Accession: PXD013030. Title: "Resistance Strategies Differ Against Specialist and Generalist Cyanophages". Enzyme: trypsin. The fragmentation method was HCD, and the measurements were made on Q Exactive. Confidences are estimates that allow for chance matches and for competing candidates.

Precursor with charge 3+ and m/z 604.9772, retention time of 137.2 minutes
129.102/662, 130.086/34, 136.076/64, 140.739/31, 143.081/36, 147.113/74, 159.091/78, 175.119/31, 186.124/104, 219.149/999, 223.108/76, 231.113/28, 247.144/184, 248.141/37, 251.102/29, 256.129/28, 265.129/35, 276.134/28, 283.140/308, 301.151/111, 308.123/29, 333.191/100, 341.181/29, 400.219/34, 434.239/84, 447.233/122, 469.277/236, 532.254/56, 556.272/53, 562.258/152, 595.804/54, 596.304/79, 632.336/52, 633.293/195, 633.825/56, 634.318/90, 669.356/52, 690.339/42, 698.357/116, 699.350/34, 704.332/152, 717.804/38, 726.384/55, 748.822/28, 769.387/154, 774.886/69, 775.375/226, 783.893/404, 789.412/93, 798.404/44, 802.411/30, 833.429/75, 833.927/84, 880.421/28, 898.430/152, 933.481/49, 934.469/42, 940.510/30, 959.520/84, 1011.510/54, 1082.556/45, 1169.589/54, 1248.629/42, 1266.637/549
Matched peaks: 147.113 y1, 333.191 y2, 434.239 y3, 698.357 y5, 769.387 y6, 898.430 y7, 1011.510 y8, 1082.556 y9, 1169.589 y10, 1266.637 y11, 633.825 y11(2+), 726.384 y13(2+), 783.893 y14(2+), 833.429 y15(2+), 247.144 b2, 802.411 b8, 690.339 b13(2+), 129.102 y1-H2O, 130.086 y1-NH3, 880.421 y7-H2O, 1248.629 y11-H2O, 774.886 y14-H2O(2+), 775.375 y14-NH3(2+), 219.149 a2, 186.124 int GK, 256.129 int PSA, 301.151 int N[Deamidated]GK, 400.219 int VN[Deamidated]GK, 136.076 imm. Y, 159.091 imm. W, 699.350 y5 M+1, 833.927 y15(2+) M+1
First choice: FVN[Deamidated]GKPSALEATYTWK
Estimated probability: 99%
Molecular formula: C85H125N19O25 | Error: +0.2 ppm | Share of listed intensity explained: 67% | Backbone bonds with an ion: 13 of 15 | Precursor neutral mass: 1811.910 Da